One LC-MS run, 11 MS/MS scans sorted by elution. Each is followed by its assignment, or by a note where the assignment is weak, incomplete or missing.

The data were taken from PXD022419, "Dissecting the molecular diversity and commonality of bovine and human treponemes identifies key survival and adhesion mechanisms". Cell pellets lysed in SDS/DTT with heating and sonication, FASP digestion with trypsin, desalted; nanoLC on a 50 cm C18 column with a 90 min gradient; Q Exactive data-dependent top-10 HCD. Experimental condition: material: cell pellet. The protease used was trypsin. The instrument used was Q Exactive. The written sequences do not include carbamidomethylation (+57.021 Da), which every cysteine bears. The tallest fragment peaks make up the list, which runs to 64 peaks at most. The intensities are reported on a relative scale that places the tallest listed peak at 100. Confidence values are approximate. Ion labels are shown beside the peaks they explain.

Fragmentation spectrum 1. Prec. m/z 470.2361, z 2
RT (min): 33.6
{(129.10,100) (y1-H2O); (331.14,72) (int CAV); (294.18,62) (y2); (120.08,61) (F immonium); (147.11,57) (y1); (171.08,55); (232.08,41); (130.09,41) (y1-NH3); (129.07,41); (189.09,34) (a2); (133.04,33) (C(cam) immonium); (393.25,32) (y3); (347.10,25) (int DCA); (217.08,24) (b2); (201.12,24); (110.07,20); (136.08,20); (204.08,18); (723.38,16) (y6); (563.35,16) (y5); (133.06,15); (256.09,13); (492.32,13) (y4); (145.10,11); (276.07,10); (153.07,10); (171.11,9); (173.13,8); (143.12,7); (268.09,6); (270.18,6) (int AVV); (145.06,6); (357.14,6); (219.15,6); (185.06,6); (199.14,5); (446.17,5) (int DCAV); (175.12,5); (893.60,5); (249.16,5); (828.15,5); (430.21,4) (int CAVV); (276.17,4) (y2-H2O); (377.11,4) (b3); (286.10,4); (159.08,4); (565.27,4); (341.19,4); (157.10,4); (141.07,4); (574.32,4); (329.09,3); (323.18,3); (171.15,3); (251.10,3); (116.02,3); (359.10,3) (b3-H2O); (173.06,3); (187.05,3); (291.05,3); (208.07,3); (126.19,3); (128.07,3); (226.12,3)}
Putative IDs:
1. TDCAVVFK [almost certain]
Share of listed intensity explained: 59%

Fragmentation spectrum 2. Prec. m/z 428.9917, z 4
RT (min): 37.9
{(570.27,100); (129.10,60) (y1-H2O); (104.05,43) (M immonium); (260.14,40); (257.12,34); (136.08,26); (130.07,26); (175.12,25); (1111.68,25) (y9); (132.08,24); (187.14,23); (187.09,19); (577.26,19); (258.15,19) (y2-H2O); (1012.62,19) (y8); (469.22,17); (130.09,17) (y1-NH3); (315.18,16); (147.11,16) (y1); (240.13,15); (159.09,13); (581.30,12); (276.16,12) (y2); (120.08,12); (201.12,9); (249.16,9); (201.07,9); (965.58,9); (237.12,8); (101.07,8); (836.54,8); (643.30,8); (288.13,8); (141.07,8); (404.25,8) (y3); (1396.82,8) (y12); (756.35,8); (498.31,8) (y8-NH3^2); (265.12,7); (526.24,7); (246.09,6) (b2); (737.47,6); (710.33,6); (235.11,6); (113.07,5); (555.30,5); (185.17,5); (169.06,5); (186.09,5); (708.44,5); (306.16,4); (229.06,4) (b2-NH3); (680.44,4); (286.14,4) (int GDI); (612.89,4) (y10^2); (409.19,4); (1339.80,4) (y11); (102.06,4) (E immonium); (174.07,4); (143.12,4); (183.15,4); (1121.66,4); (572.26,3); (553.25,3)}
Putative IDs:
1. MNAGDIVIREPIKEK [almost certain]
Share of listed intensity explained: 30%
Source protein: Tetratricopeptide repeat protein (FUT82_15070, A0A0B7GWD4)

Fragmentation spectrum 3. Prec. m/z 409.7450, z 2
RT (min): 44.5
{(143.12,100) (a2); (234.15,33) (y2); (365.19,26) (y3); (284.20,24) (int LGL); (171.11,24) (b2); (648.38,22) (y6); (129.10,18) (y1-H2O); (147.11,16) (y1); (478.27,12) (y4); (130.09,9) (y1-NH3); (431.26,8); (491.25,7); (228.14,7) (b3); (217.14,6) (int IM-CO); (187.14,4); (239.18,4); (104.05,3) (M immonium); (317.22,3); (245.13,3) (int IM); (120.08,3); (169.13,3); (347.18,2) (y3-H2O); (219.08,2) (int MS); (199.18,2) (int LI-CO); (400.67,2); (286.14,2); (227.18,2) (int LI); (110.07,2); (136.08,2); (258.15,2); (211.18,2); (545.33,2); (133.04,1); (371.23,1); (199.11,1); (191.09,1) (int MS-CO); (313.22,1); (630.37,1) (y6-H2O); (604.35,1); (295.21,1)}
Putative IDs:
1. GLGLIMSK [almost certain]
Share of listed intensity explained: 86%
Source protein: ATP-binding protein (FUT82_11435, A0A0B7GW93)

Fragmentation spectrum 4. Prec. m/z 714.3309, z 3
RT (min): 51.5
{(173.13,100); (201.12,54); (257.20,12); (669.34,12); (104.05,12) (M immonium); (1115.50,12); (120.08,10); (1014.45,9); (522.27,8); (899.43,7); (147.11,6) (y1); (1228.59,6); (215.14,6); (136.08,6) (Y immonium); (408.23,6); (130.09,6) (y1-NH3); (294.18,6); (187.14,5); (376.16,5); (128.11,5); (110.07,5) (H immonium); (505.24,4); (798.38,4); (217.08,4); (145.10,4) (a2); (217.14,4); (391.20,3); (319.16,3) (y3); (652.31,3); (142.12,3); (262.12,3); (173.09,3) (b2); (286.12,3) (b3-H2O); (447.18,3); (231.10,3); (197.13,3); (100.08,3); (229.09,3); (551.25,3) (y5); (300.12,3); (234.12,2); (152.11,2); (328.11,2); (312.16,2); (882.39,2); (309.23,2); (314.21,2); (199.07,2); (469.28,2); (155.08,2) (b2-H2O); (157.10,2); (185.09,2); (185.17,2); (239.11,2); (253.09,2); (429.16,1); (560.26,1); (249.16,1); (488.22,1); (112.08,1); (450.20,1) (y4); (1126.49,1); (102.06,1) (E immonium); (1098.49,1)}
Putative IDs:
1. ATMIYVTHDQVEAMTMGDK [highly likely]
Share of listed intensity explained: 13%
Probable second peptide in the scan: TVLTDTEFNNFK/2 at m/z 714.86, with b2 201.12, y2 294.18, b3 314.21, y3 408.23, y4 522.27, y5 669.34, y6 798.38, y7 899.43, y8 1014.45, y9 1115.50, y10 1228.59

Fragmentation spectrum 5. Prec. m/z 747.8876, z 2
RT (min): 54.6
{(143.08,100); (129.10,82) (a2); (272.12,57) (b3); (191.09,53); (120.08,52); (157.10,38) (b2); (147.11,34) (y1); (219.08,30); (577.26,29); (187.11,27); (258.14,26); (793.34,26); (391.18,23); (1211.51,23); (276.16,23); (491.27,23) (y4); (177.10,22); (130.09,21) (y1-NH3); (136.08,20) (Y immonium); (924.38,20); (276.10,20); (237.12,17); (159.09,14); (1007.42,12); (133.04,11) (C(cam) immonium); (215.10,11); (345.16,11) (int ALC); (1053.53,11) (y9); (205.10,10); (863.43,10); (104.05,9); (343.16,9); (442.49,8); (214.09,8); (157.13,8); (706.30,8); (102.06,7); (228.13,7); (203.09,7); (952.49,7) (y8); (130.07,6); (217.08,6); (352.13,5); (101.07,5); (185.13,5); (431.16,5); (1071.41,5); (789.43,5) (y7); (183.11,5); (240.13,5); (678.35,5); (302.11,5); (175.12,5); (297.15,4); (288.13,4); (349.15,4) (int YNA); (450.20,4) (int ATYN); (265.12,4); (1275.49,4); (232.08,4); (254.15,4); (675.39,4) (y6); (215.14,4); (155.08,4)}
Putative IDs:
1. GVDVATYNALCAIK [almost certain]
Share of listed intensity explained: 32%
Source protein: BMP family ABC transporter substrate-binding protein (FUT82_12460, A0AAE6M7N3)
Probable second peptide in the scan: SMGFM[Oxidation]MSEWDEK/2 at m/z 747.29, with b2 219.08, b3 276.10, y2 276.16, y3 391.18, y4 577.26, y6 793.34, y7 924.38, y8 1071.41, y10 1275.49

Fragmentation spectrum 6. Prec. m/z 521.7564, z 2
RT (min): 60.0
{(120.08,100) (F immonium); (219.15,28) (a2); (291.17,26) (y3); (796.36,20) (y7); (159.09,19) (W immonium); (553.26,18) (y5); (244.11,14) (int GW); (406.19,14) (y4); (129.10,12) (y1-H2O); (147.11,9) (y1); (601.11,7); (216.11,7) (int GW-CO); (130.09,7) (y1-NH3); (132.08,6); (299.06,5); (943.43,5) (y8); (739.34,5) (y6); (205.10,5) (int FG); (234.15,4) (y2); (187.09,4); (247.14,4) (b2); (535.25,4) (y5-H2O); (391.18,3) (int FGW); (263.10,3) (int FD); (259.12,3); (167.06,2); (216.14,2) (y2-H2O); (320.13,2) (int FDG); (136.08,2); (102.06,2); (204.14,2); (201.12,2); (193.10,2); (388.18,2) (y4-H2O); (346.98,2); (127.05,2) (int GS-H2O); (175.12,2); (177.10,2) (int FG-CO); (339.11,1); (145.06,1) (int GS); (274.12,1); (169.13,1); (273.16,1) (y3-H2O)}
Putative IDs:
1. VFGWFDGSK [almost certain]
Share of listed intensity explained: 88%

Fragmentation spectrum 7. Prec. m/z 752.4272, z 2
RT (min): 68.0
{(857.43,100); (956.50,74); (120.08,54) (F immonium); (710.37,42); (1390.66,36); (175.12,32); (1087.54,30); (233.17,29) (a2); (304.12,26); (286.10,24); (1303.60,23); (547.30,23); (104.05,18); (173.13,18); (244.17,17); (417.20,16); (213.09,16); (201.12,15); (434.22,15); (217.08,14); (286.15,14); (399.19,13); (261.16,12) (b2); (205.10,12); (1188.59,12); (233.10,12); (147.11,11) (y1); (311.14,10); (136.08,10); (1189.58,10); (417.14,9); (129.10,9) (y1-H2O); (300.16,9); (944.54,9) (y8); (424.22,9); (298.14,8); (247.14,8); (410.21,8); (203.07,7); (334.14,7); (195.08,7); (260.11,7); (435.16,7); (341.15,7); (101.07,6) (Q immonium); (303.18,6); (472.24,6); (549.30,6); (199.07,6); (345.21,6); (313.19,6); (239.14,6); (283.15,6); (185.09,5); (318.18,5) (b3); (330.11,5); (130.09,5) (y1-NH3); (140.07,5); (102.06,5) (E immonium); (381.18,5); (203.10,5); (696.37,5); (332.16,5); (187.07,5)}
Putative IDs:
1. LFGELLQSENILK [highly likely]
Share of listed intensity explained: 15%
Probable second peptide in the scan: ISDTMVFYLMQR/2 at m/z 752.37, with y1 175.12, b2 201.12, y2 303.18, b4 417.20, y3 434.22, y4 547.30, y5 710.37, y6 857.43, y7 956.50, y8 1087.54, y9 1188.59, y11 1390.66

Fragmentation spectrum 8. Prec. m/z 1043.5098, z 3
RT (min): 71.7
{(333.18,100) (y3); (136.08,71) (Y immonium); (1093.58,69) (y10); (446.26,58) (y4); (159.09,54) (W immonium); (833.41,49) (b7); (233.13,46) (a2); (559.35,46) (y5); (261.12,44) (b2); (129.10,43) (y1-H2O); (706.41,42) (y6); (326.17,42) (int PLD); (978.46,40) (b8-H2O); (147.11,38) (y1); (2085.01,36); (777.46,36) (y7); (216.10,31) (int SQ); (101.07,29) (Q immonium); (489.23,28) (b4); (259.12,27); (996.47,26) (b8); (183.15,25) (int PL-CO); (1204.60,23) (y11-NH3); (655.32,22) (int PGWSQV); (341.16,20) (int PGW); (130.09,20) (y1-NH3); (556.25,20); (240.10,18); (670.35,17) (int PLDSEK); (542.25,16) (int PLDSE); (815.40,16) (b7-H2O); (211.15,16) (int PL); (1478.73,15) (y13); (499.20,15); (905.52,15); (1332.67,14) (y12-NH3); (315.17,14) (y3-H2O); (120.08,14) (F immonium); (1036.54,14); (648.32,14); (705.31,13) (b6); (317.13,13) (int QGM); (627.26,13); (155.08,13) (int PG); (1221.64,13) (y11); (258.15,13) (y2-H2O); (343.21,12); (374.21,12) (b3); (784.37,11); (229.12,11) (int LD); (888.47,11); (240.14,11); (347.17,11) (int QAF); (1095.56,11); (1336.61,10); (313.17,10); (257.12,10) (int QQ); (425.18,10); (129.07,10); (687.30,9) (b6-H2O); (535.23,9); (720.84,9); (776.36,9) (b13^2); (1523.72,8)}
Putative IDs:
1. YPLDSEKYPGWSQVEQQGMQAFLIGEK [almost certain]
Share of listed intensity explained: 81%
Source protein: Sugar ABC transporter substrate-binding protein (FUT82_05780, A0AAE6M7A2)

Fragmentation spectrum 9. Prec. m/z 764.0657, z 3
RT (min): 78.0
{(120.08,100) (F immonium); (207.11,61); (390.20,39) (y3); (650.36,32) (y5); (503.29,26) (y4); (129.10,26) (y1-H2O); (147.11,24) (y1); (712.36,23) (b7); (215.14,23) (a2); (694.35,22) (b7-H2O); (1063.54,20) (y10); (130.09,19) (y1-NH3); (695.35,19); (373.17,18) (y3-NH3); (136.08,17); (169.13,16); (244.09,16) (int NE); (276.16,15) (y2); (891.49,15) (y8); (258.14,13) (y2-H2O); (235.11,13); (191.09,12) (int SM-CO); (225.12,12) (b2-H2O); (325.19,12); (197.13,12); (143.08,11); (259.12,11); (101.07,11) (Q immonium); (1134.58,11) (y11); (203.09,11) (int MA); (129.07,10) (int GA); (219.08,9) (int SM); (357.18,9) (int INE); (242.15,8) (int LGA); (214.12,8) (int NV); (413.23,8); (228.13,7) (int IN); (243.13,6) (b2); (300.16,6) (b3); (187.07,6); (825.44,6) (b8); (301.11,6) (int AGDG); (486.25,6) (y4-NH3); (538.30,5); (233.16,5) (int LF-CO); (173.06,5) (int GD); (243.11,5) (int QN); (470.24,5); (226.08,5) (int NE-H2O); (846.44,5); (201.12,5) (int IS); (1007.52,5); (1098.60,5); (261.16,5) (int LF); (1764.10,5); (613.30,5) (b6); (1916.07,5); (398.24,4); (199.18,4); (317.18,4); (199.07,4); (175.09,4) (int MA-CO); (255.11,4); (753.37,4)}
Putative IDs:
1. ELGAQNVLISMAGDGALFINEK [almost certain]
Share of listed intensity explained: 71%
Source protein: 1-phosphofructokinase (fruK, A0A0B7GSE7)

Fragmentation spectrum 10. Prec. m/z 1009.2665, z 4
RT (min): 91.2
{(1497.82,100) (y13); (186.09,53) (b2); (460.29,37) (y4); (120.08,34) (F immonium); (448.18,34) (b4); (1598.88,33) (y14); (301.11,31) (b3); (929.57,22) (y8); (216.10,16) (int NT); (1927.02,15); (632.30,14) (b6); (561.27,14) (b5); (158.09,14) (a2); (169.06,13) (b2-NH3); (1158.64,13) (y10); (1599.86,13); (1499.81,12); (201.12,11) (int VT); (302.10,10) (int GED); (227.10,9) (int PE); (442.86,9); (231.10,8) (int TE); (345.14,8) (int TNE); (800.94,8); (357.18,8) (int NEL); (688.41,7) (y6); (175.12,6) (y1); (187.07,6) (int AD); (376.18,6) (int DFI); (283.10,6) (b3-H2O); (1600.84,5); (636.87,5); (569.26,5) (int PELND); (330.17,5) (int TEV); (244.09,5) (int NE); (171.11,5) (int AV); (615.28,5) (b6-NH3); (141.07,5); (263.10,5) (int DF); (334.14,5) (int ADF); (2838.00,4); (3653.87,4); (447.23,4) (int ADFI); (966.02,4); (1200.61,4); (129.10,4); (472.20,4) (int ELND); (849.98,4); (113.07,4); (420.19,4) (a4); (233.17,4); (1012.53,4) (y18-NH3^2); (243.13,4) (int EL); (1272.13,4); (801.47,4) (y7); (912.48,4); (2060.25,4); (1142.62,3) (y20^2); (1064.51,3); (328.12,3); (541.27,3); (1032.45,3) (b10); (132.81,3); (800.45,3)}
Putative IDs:
1. NADFIAVGEDIANTAFTNELTEVTPELNDKILDLATR [highly likely]
Share of listed intensity explained: 81%
Source protein: Elongation factor Ts (tsf, A0A0B7GS02)

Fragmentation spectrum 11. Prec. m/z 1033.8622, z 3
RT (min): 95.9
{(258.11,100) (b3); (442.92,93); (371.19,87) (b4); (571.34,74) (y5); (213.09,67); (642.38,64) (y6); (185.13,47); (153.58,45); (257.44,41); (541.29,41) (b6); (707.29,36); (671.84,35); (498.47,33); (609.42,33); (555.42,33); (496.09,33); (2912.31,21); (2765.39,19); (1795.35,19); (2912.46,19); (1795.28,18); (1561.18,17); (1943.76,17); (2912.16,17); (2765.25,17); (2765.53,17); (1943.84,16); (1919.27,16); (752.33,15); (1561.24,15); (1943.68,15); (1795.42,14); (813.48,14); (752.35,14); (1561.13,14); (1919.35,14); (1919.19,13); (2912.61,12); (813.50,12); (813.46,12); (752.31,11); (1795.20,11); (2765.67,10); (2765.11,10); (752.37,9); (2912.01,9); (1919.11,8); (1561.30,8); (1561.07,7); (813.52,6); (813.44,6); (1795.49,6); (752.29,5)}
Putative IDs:
1. ADALVAVTDSDELNMIICGVAEGIAPDVLK [about even]